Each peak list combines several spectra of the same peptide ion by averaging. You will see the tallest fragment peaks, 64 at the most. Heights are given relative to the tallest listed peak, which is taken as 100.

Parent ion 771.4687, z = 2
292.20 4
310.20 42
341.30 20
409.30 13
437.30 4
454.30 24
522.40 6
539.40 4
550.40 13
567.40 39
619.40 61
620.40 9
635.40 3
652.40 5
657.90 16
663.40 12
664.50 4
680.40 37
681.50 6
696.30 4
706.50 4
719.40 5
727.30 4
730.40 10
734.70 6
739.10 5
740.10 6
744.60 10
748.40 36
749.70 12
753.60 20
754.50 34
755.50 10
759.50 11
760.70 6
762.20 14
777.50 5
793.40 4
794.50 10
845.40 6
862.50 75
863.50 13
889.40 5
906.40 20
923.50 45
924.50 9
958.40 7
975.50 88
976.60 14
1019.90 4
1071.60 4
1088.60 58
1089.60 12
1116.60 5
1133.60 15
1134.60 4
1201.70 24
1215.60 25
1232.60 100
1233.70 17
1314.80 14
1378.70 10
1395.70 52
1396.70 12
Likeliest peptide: NILLIINEPIVYK
Confidence in the match: 99%
Mods: none; Calculated monoisotopic mass: 1540.9229 Da; Matched intensity: 82%; Cleavages seen: 11 of 12; From protein: Nascent polypeptide-associated complex subunit alpha (egd2, P87147); Protein positions: 52-64; Order not shown by the fragments: N1-I2
Fragment matches:
y2-H2O: 292.20
y2: 310.20
b3: 341.30
y3: 409.30
b4-NH3: 437.30
b4: 454.30
y4: 522.40
a5: 539.40
b5-NH3: 550.40
b5: 567.40
y5: 619.40
y5 M+1: 620.40
a6: 652.40
y11 2+: 657.90
b6-NH3: 663.40
b6-NH3 M+1: 664.50
b6: 680.40
b6 M+1: 681.50
y6-H2O: 730.40
y6: 748.40
precursor-H2O 2+: 762.20
b7-NH3: 777.50
b7: 794.50
y7-NH3: 845.40
y7: 862.50
y7 M+1: 863.50
b8: 923.50
b8 M+1: 924.50
y8: 975.50
y8 M+1: 976.60
y9-NH3: 1071.60
y9: 1088.60
y9 M+1: 1089.60
b10-NH3: 1116.60
b10: 1133.60
b10 M+1: 1134.60
y10: 1201.70
b11: 1232.60
b11 M+1: 1233.70
y11: 1314.80
b12-NH3: 1378.70
b12: 1395.70
b12 M+1: 1396.70

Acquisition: The origin of the sample is Schizosaccharomyces pombe. MS2 fragmentation method: CID. MS2 resolution: low (0.5 m/z tolerance).